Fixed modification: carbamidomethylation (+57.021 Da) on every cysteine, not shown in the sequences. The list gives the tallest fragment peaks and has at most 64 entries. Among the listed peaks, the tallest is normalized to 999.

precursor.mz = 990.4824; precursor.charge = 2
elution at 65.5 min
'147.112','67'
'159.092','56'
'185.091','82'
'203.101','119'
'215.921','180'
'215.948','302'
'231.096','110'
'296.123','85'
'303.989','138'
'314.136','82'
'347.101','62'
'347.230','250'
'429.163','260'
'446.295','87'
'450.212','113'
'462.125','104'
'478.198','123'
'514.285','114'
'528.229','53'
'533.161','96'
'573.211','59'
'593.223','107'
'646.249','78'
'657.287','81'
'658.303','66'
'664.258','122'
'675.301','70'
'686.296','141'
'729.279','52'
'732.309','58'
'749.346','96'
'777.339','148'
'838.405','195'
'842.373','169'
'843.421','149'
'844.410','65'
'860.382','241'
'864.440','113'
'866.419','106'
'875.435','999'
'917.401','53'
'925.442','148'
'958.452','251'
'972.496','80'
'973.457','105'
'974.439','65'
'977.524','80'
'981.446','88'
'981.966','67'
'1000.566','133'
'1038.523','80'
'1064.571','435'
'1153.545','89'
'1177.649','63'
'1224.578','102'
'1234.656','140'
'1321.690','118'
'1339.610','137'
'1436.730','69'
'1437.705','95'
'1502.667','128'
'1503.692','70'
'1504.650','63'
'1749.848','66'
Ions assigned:
| m/z | ion |
|---|---|
| 147.112 | y(1) |
| 203.101 | a(2) |
| 231.096 | b(2) |
| 296.123 | int EPS-H2O |
| 314.136 | int EPS |
| 347.230 | y(3) |
| 429.163 | int PSED |
| 446.295 | y(4) |
| 573.211 | int PSEDSG |
| 864.440 | y(8) |
| 866.419 | y(17)-H2O(2+) |
| 875.435 | y(17)(2+) |
| 977.524 | y(9) |
| 981.966 | precursor-NH3(2+) |
| 1000.566 | y(10)-CH4SO |
| 1064.571 | y(10) |
| 1177.649 | y(11) |
| 1234.656 | y(12) |
| 1321.690 | y(13) |
| 1436.730 | y(14) |
| 1749.848 | y(17) |
Proposed peptide: TEPSEDSGISLEM(+15.99)AAVTVK - 0.99
PTMs: oxidation on M13 | Elemental formula: C82H138N20O34S | Calculated monoisotopic mass: 1978.9405 Da | Error: +4.9 ppm | Bond coverage: 11 of 18 | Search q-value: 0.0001 | Protein match: General transcription factor II-I (GTF2I, A7MB80) | Protein positions: 222-240 | Neutral mass: 1978.950 Da

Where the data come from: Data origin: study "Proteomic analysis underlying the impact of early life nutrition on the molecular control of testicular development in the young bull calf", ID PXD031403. Material from Bos taurus was analysed. The sample: material: testes parenchyma. Peptides were generated by digestion with trypsin. MS instrument: Q Exactive | fragmentation: HCD.